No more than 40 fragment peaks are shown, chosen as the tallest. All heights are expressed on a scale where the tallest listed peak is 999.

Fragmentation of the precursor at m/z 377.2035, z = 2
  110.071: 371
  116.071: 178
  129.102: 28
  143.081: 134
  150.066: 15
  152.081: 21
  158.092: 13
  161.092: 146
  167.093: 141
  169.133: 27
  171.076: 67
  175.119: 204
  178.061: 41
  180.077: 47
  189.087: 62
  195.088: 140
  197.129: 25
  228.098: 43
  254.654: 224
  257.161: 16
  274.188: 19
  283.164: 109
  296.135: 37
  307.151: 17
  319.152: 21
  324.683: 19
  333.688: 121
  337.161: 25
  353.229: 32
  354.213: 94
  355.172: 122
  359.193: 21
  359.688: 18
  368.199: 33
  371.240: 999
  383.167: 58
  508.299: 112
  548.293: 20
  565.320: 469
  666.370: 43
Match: STGHPVR
Reliability: confident, 99%
Alternatives: none in contention
Modified residues: none
Explained intensity: 87%
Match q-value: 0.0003
Residues whose order the peaks leave open: none
Peak annotations:
  110.071: 371 immonium H
  116.071: 178 ?
  129.102: 28 ?
  143.081: 134 ?
  150.066: 15 ?
  152.081: 21 ?
  158.092: 13 y(1)-NH3
  161.092: 146 a(2)
  167.093: 141 GH-CO internal
  169.133: 27 PV-CO internal
  171.076: 67 b(2)-H2O
  175.119: 204 y(1)
  178.061: 41 ?
  180.077: 47 ?
  189.087: 62 b(2)
  195.088: 140 GH internal
  197.129: 25 PV internal
  228.098: 43 b(3)-H2O
  254.654: 224 y(4)^2
  257.161: 16 y(2)-NH3
  274.188: 19 y(2)
  283.164: 109 y(5)^2
  296.135: 37 TGH internal
  307.151: 17 ?
  319.152: 21 ?
  324.683: 19 y(6)-H2O^2
  333.688: 121 y(6)^2
  337.161: 25 ?
  353.229: 32 y(3)-H2O
  354.213: 94 y(3)-NH3
  355.172: 122 a(4)
  359.193: 21 ?
  359.688: 18 ?
  368.199: 33 p-H2O^2
  371.240: 999 y(3)
  383.167: 58 b(4)
  508.299: 112 y(4)
  548.293: 20 y(5)-NH3
  565.320: 469 y(5)
  666.370: 43 y(6)

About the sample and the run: The enzyme used for digestion was trypsin. How were the spectra acquired? On Orbitrap Exploris 480, using HCD.